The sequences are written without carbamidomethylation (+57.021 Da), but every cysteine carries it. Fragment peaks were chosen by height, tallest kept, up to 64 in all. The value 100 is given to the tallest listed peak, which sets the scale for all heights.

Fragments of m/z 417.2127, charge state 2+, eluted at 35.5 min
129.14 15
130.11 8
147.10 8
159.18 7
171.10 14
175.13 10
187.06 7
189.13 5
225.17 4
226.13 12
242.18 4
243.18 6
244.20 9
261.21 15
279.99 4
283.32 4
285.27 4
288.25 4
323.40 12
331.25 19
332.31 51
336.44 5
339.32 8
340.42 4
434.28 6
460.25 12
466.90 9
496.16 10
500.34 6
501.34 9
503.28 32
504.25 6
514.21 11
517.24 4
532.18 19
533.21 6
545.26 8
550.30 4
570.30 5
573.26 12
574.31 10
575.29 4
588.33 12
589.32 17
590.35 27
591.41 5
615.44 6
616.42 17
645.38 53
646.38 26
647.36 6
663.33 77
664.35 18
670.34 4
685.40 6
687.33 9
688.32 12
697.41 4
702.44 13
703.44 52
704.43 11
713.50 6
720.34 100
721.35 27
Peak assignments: y_1-18 at 129.14, y_1 at 147.10, b_2 at 171.10, y_2 at 261.21, b_3 at 331.25, y_5^2 at 332.31, b_4 at 460.25, y_4 at 503.28, y_4 13C at 504.25, a_5 at 545.26, b_5 at 573.26, y_5 at 663.33, y_5 13C at 664.35, b_6-17 at 670.34, b_6 at 687.33, y_6 at 720.34, y_6 13C at 721.35
Top candidate: LGCEINK [99%]
Molecular formula: C34H60N10O12S | Calculated monoisotopic mass: 832.4113 Da | Intensity explained: 46% | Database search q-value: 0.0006 | Protein: Phenylalanine--tRNA ligase beta subunit (pheT, Q6MMJ1) | Protein's organism: Bdellovibrio bacteriovorus | Precursor neutral mass: 832.411 Da

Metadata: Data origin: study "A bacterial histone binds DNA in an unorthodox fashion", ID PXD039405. Sample details: organism: Bdellovibrio bacteriovorus; material: cells; extract: sucrose gradient top fraction (soluble cytosolic proteins); method: LTQ Orbitrap Velos, CID, 120 min stepped gradient. Protein cleavage by trypsin. MS2 fragmentation method: CID. Fragments were measured at unit resolution, so match them within 0.5 m/z.